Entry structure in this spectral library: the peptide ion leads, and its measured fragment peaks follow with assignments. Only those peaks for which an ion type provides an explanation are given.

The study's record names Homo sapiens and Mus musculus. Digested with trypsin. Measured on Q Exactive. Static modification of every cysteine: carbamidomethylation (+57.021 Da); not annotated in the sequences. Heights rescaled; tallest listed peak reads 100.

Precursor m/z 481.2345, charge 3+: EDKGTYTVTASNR
102.055 | 3% (a1)
136.075 | 25% (Y immonium)
173.128 | 5% (internal TV-CO)
175.119 | 19% (y1)
201.123 | 5% (internal TV)
272.135 | 4% (y2-NH3)
359.166 | 3% (y3-NH3)
376.192 | 33% (y3)
389.173 | 4% (b7-H2O++)
412.180 | 3% (b4-H2O)
447.228 | 41% (y4)
513.228 | 9% (b5-H2O)
530.262 | 4% (y5-H2O)
531.240 | 4% (b5)
548.278 | 100% (y5)
647.352 | 16% (y6)
694.296 | 5% (b6)
777.336 | 11% (b7-H2O)
Match probability: 99%